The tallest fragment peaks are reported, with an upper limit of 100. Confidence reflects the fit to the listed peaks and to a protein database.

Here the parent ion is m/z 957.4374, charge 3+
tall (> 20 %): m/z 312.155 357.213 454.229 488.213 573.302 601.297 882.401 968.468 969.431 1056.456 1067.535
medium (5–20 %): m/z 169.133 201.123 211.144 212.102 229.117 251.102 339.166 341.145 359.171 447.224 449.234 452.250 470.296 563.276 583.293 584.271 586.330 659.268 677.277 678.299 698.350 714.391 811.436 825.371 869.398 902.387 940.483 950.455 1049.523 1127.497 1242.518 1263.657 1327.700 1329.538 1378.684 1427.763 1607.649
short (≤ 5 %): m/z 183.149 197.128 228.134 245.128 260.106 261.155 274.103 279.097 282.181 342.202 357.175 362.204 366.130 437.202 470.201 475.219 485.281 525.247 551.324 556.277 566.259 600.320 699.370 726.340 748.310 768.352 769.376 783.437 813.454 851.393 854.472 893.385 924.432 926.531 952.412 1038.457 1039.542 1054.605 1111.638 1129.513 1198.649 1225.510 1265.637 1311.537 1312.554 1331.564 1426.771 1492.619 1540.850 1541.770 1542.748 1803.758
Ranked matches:
1. DLLSSDHTVVPVDYSDASSGFDNSTNK, probability 99%
Mods: none | Precursor error: +0.5 ppm | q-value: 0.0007 | Measured neutral mass: 2869.290 Da
Labelled peaks: 261.155 -> y2+ +NK | 362.204 -> y3+ +T | 449.234 -> y4+ +S | 563.276 -> y5+ +N | 678.299 -> y6+ +D | 825.371 -> y7+ +F | 882.401 -> y8+ +G | 969.431 -> y9+ +S | 1056.456 -> y10+ +S | 1127.497 -> y11+ +A | 1242.518 -> y12+ +D | 1329.538 -> y13+ +S | 1492.619 -> y14+ +Y | 1607.649 -> y15+ +D | 1803.758 -> y17+ +PV | 902.387 -> y17++ | 229.117 -> b2+ +DL | 342.202 -> b3+ +L | 768.352 -> b7+ | 869.398 -> b8+ +T | 968.468 -> b9+ +V | 1067.535 -> b10+ +V | 1263.657 -> b12+ +PV | 1378.684 -> b13+ +D | 952.412 -> y9-NH3+ | 1038.457 -> y10-H2O+ | 1225.510 -> y12-NH3+ | 1311.537 -> y13-H2O+ | 893.385 -> y17-H2O++ | 851.393 -> b8-H2O+ | 950.455 -> b9-H2O+ | 1049.523 -> b10-H2O+ | 201.123 -> a2+ | 1039.542 -> a10+ | 169.133 -> int. VP-CO | 197.128 -> int. VP | 251.102 -> int. YS | 274.103 -> int. SDA | 279.097 -> int. DY | 312.155 -> int. PVD | 366.130 -> int. DYS | 475.219 -> int. PVDY | 677.277 -> int. PVDYSD

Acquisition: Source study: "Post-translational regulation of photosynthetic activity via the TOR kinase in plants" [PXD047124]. The sample material stems from Nicotiana benthamiana. Experimental condition: material: leaf; treatment: AZD-8055 (TOR inhibitor); dose: 10 µM. The protein sample was treated with trypsin for digestion. Data were collected with HCD fragmentation on Q Exactive.